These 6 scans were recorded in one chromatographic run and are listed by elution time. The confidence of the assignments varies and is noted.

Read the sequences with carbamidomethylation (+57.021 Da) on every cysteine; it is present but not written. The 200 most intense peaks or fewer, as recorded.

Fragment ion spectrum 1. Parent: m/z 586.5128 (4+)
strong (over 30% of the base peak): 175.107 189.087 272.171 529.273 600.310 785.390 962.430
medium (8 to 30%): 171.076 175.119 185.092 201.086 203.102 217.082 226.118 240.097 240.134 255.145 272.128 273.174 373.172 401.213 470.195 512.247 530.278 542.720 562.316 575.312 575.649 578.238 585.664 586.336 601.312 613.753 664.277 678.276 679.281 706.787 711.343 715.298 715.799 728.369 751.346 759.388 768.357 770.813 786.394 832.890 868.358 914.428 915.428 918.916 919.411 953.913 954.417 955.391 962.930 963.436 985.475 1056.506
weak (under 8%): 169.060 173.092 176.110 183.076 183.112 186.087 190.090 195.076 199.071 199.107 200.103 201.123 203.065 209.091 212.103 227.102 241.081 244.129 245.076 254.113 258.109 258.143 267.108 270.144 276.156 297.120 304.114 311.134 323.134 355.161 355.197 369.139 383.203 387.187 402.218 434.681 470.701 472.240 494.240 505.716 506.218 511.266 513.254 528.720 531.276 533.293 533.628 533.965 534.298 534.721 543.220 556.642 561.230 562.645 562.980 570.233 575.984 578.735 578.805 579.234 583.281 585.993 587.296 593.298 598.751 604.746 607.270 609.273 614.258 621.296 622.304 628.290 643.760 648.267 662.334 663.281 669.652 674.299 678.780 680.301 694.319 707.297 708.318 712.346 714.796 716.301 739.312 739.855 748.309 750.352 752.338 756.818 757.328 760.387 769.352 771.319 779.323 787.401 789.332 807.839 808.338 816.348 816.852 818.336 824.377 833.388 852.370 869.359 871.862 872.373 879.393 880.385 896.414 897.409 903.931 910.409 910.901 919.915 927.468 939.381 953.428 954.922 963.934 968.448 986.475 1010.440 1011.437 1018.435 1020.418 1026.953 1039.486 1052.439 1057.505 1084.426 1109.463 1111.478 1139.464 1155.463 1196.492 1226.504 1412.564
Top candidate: TTSESGDADRHEAAEGQAQEPR at M+1
Assignment confidence: 99%
Matched intensity: 63%
Backbone bonds with an ion: 17 of 21
Order not fixed by the main ion series: G6-D7, A8-D9, H11-E12
Fragment annotation:
  171.076 internal TS-H2O
  173.092 internal EA-CO
  175.107 a2
  175.119 y1
  176.110 a2 iso1
  183.076 internal EA-H2O
  185.092 b2-H2O
  186.087 internal GQ
  189.087 internal TS
  190.090 internal TS iso1
  199.071 internal SE-H2O
  199.107 internal EP-CO
  200.103 internal QA
  201.086 internal EA
  203.102 b2
  209.091 internal EP-H2O
  217.082 internal SE
  227.102 internal EP
  240.097 internal QE-H2O
  255.145 y2-NH3
  258.109 internal QE
  267.108 internal HE
  272.171 y2
  273.174 y2 iso1
  304.114 internal SES
  355.161 internal QEP
  383.203 y3-H2O
  401.213 y3
  402.218 y3 iso1
  511.266 y4-H2O
  512.247 y4-NH3
  513.254 y4-NH3 iso1
  529.273 y4
  530.278 y4 iso1
  531.276 y4 iso2
  570.233 b11-H2O++
  583.281 y5-NH3
  600.310 y5
  601.312 y5 iso1
  643.760 b12++
  711.343 y6-NH3
  712.346 y6-NH3 iso1
  714.796 b14++
  715.298 b14++ iso1
  715.799 b14++ iso2
  716.301 b14++ iso3
  728.369 y6
  739.855 y13++
  768.357 y7-NH3
  770.813 b15-NH3++
  771.319 b15-NH3++ iso1
  779.323 b15++
  785.390 y7
  786.394 y7 iso1
  787.401 y7 iso2
  807.839 b16++
  808.338 b16++ iso1
  824.377 y15-NH3++
  832.890 y15++
  833.388 y15++ iso1
  871.862 b17++
  896.414 y8-H2O
  897.409 y8-NH3
  910.409 y17-NH3++
  914.428 y8
  915.428 y8 iso1
  918.916 y17++
  919.411 y17++ iso1
  919.915 y17++ iso2
  953.428 y18-H2O++
  953.913 y18-NH3++
  954.417 y18-NH3++ iso1
  954.922 y18-NH3++ iso2
  962.430 y18++
  962.930 y18++ iso1
  963.436 y18++ iso2
  963.934 y18++ iso3
  968.448 y9-NH3
  985.475 y9
  986.475 y9 iso1
  1018.435 y19-NH3++
  1020.418 b10
  1026.953 y19++
  1039.486 y10-NH3
  1056.506 y10
  1057.505 y10 iso1
  1139.464 b11-H2O

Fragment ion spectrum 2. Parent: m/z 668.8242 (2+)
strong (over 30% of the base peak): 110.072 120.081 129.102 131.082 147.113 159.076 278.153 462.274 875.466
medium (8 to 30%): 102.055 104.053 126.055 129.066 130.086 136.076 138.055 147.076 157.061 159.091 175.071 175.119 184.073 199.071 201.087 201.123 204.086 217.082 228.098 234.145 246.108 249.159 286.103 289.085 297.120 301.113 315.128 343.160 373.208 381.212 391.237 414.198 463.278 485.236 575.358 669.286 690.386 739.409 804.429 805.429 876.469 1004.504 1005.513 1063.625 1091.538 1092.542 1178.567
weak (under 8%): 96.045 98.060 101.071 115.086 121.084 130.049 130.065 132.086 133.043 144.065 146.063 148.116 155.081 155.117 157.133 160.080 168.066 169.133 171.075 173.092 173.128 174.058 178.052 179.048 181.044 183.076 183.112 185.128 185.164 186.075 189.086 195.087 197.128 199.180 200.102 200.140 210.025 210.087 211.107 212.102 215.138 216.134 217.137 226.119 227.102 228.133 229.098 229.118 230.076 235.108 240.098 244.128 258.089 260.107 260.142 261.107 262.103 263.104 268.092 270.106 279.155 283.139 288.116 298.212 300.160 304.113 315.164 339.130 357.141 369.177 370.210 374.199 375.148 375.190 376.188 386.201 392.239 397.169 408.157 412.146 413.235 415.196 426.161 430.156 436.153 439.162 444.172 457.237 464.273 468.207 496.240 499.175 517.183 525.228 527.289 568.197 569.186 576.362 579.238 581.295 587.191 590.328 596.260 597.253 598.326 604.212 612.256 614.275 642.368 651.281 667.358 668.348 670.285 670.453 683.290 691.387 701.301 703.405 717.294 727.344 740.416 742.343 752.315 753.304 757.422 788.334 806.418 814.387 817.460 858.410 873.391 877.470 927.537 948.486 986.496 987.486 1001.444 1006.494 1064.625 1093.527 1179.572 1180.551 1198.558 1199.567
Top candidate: SASSEANDIALMK
Assignment confidence: 99%
Matched intensity: 54%
Backbone bonds with an ion: 11 of 12
Peptide ends: one end was not made by the enzyme
Order not fixed by the main ion series: S1-A2
Fragment annotation:
  102.055 immonium E
  104.053 immonium M
  129.102 y1-H2O
  130.086 y1-NH3
  131.082 a2
  132.086 a2 iso1
  147.076 internal SS-CO
  147.113 y1
  148.116 y1 iso1
  157.061 internal SS-H2O
  157.133 internal IA-CO
  159.076 b2
  160.080 b2 iso1
  173.092 internal EA-CO
  175.071 internal SS
  183.076 internal EA-H2O
  185.128 internal IA
  189.086 internal SE-CO
  199.071 internal SE-H2O
  201.087 internal EA
  201.123 internal DI-CO
  217.082 internal SE
  228.098 b3-H2O
  229.118 internal DI
  230.076 internal ND
  246.108 b3
  260.142 y2-H2O
  270.106 internal SEA-H2O
  278.153 y2
  279.155 y2 iso1
  286.103 internal SSE-H2O
  288.116 internal SEA
  298.212 internal IAL
  301.113 internal AND
  304.113 internal SSE
  315.128 b4-H2O
  343.160 internal NDI
  375.148 internal ASSE
  391.237 y3
  392.239 y3 iso1
  414.198 internal ANDI
  430.156 internal EAND
  444.172 b5-H2O
  462.274 y4
  463.278 y4 iso1
  575.358 y5
  576.362 y5 iso1
  690.386 y6
  691.387 y6 iso1
  804.429 y7
  805.429 y7 iso1
  875.466 y8
  876.469 y8 iso1
  877.470 y8 iso2
  986.496 y9-H2O
  987.486 y9-NH3
  1004.504 y9
  1005.513 y9 iso1
  1091.538 y10
  1092.542 y10 iso1
  1178.567 y11
  1179.572 y11 iso1

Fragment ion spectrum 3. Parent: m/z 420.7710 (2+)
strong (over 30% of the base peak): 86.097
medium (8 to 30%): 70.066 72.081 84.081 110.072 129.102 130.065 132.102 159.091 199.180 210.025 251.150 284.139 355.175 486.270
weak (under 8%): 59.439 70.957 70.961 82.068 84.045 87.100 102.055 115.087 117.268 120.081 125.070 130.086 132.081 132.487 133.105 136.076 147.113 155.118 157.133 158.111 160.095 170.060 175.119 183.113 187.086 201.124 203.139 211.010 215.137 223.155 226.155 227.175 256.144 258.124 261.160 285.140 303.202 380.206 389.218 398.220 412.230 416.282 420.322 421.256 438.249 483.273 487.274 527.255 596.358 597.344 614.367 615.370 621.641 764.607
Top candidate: not identified

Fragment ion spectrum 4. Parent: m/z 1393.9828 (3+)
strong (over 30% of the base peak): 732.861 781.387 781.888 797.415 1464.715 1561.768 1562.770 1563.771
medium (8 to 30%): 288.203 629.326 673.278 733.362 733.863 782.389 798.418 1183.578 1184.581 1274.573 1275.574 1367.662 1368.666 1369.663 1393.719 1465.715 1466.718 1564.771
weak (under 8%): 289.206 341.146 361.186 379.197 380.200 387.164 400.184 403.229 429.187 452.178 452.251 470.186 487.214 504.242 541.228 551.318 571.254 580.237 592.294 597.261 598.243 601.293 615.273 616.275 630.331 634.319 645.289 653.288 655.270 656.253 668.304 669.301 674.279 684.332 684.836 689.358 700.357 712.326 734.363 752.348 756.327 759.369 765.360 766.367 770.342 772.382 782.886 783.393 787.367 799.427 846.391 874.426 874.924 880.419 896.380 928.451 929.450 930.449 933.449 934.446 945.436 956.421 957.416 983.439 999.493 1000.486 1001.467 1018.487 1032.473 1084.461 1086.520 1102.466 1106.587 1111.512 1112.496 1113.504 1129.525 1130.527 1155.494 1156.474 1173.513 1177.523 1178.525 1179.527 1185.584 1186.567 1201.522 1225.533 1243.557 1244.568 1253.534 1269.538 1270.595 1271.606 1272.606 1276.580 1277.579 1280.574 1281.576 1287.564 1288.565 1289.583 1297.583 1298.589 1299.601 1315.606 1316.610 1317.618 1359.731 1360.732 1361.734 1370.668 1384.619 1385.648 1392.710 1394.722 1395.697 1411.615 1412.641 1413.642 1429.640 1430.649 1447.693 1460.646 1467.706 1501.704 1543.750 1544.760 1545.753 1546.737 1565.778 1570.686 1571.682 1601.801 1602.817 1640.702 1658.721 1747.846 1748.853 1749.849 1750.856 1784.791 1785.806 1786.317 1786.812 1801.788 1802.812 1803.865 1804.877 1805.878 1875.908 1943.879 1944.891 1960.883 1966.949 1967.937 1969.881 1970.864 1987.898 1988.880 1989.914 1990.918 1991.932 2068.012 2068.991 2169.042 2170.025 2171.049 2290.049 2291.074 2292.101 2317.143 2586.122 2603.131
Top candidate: ANVDSQPSDSTANPW[Oxidation]SSAGSTLNQWPPPSPSAMPAPEDLR at M+1
Assignment confidence: 85%
Lower-ranked matches: ANVDSQPSDSTANP[Oxidation]WSSAGSTLNQWPPPSPSAMPAPEDLR at M+1 [5%]
Positional isomers that this scan does not fully resolve.
Matched intensity: 68%
Backbone bonds with an ion: 19 of 39
Order not fixed by the main ion series: A1-D4, S8-T11, A12-N23, P28-S29, P36-E37, L39-R40
Fragment annotation (top candidate):
  288.203 y2
  289.206 y2 iso1
  379.197 internal PPPS
  380.200 internal PPPS iso1
  387.164 internal PW[Oxidation]S
  400.184 b4
  403.229 y3
  429.187 internal NQW
  470.186 b5-NH3
  487.214 b5
  571.254 internal PSPSAM
  592.294 y11++
  597.261 b6-H2O
  598.243 b6-NH3
  615.273 b6
  616.275 b6 iso1
  629.326 y5
  630.331 y5 iso1
  684.332 y13++
  684.836 y13++ iso1
  700.357 y6
  712.326 b7
  732.861 y14++
  733.362 y14++ iso1
  733.863 y14++ iso2
  734.363 y14++ iso3
  772.382 y15-H2O++
  781.387 y15++
  781.888 y15++ iso1
  782.389 y15++ iso2
  782.886 y15++ iso3
  797.415 y7
  798.418 y7 iso1
  799.427 y7 iso2
  874.426 y16++
  874.924 y16++ iso1
  896.380 b9-H2O
  928.451 y8
  929.450 y8 iso1
  930.449 y8 iso2
  999.493 y9
  1084.461 b11-H2O
  1086.520 y10
  1102.466 b11
  1155.494 b12-H2O
  1156.474 b12-NH3
  1183.578 y11
  1184.581 y11 iso1
  1185.584 y11 iso2
  1269.538 b13-H2O
  1367.662 y13
  1368.666 y13 iso1
  1369.663 y13 iso2
  1370.668 y13 iso3
  1447.693 y14-NH3
  1464.715 y14
  1465.715 y14 iso1
  1466.718 y14 iso2
  1543.750 y15-H2O
  1544.760 y15-H2O iso1
  1545.753 y15-H2O iso2
  1561.768 y15
  1562.770 y15 iso1
  1563.771 y15 iso2
  1564.771 y15 iso3
  1747.846 y16
  1748.853 y16 iso1
  1749.849 y16 iso2
  1750.856 y16 iso3
  1875.908 y17

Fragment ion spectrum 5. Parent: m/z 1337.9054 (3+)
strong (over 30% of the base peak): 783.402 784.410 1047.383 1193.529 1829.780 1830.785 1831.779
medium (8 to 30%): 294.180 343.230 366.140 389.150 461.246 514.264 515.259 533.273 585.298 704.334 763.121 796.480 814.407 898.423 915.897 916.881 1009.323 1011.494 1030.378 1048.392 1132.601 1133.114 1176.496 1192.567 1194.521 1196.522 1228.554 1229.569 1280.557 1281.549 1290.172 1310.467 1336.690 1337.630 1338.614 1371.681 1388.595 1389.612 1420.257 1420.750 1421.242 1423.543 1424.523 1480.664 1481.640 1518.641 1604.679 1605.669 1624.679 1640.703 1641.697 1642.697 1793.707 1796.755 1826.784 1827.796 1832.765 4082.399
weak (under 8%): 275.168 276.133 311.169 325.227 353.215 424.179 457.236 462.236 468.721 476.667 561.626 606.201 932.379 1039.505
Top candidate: CVEGCECNPGFILSGLQCVPQSECGCLDPTAGYFK at M+2
Assignment confidence: 90%
Matched intensity: 42%
Backbone bonds with an ion: 16 of 34
Order not fixed by the main ion series: C1-E3, G4-C5, E6-N8, P9-F11, L13-V19, P20-Q21, S22-E23, G25-C26, P29-T30, F34-K35
Fragment annotation:
  294.180 y2
  389.150 b3
  457.236 y3
  514.264 y4
  585.298 y5
  606.201 b5
  783.402 y7
  784.410 y7 iso1
  898.423 y8
  1009.323 b8
  1011.494 y9
  1228.554 y11
  1310.467 b11
  1388.595 y12
  1423.543 b12
  1518.641 b13-H2O
  1604.679 y14
  1605.669 y14 iso1
  1829.780 y16
  1830.785 y16 iso1
  1831.779 y16 iso2

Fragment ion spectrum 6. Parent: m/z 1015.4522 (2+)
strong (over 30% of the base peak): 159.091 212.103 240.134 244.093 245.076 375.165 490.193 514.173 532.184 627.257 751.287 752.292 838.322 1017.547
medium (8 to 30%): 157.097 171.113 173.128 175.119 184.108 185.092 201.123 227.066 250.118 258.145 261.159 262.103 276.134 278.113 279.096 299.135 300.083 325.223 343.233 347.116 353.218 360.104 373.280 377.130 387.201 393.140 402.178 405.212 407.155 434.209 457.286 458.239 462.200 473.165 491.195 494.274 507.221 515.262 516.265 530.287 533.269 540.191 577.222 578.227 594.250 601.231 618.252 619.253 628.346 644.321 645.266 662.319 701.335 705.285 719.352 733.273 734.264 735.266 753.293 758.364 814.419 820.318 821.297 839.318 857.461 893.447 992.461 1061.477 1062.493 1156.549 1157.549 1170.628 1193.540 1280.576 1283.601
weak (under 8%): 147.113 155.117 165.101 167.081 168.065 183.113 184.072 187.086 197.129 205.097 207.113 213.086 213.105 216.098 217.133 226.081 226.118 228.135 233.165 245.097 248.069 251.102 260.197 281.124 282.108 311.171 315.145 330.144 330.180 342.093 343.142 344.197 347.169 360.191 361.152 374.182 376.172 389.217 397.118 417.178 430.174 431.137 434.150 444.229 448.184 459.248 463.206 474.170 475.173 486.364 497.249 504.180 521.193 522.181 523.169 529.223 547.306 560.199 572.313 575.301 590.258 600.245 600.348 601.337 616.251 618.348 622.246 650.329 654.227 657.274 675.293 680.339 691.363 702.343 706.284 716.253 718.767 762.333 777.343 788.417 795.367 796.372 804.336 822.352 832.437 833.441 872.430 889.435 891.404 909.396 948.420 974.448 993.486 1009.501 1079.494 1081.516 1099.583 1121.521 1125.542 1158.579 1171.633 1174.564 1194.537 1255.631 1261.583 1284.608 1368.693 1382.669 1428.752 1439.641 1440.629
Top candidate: IGSIFGAWCSLSPNYDQD
Assignment confidence: 99%
Matched intensity: 40%
Backbone bonds with an ion: 11 of 17
Peptide ends: one end was not made by the enzyme
Order not fixed by the main ion series: I1-G2, I4-W8, Q17-D18
Fragment annotation:
  159.091 immonium W
  171.113 b2
  240.134 b3-H2O
  244.093 y2-H2O
  245.076 y2-NH3
  245.097 y2-H2O iso1
  258.145 b3
  262.103 y2
  276.134 internal FGA
  281.124 internal SPN-H2O
  299.135 internal SPN
  315.145 internal GAW
  343.142 internal CSL-H2O
  353.218 b4-H2O
  360.104 y3-NH3
  361.152 internal CSL
  375.165 internal PNY
  376.172 internal PNY iso1
  377.130 y3
  389.217 internal IFGA
  393.140 internal NYD
  405.212 internal GSIF
  407.155 internal YDQ
  434.150 internal WCS
  448.184 internal CSLS
  462.200 internal SPNY
  463.206 internal SPNY iso1
  475.173 internal GAWC
  490.193 internal PNYD
  491.195 internal PNYD iso1
  522.181 y4-H2O
  523.169 y4-NH3
  540.191 y4
  618.252 internal PNYDQ
  619.253 internal PNYDQ iso1
  628.346 b7-H2O
  654.227 y5
  733.273 y6-H2O
  734.264 y6-NH3
  735.266 y6-NH3 iso1
  751.287 y6
  752.292 y6 iso1
  753.293 y6 iso2
  814.419 b8-H2O
  820.318 y7-H2O
  821.297 y7-NH3
  832.437 b8
  833.441 b8 iso1
  838.322 y7
  839.318 y7 iso1
  974.448 b9-H2O
  992.461 b9
  1061.477 b10-H2O
  1079.494 b10
  1174.564 b11-H2O

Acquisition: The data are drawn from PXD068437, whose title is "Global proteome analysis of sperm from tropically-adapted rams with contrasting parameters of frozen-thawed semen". Sample source (organism): Ovis aries. Conditions of this sample: strain: hair sheep. Peptides were produced with trypsin as the protease. Which instrument? Q Exactive Plus.